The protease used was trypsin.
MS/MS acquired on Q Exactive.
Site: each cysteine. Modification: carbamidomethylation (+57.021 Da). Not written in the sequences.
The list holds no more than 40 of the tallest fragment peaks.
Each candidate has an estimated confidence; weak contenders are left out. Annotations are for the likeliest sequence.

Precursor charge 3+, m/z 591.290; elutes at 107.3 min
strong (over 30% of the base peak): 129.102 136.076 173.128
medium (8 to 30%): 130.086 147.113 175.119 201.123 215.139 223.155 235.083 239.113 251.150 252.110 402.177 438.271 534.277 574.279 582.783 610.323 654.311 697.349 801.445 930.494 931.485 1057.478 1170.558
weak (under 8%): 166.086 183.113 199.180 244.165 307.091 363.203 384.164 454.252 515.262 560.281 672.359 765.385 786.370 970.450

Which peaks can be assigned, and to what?
- 147.113: y1
- 438.271: y3
- 610.323: y5
- 697.349: y6
- 970.450: y9
- 1057.478: y10
- 1170.558: y11
- 654.311: y12++
- 786.370: y14++
- 201.123: b2
- 129.102: y1-H2O
- 130.086: y1-NH3
- 183.113: b2-H2O
- 173.128: a2
- 223.155: internal-HI-CO
- 239.113: internal-TH
- 251.150: internal-HI
- 384.164: internal-YTH-H2O
- 402.177: internal-YTH
- 515.262: internal-LYTH
- 136.076: imm(Y)

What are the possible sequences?
SLYTHISGDTSGDYKK (prob. 99%)

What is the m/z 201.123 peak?
The ion at m/z 201.123 is b2, corresponding to the first 2 residues (SL), charge 1+.

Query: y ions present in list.
y1, y3, y5, y6, y9, y10, y11, y12 and y14.

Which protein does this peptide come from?
Annexin (anxa11b, A0A8M1PC84), residues 460 to 475.

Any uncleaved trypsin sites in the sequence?
Yes, 1; the enzyme did not cut after K15.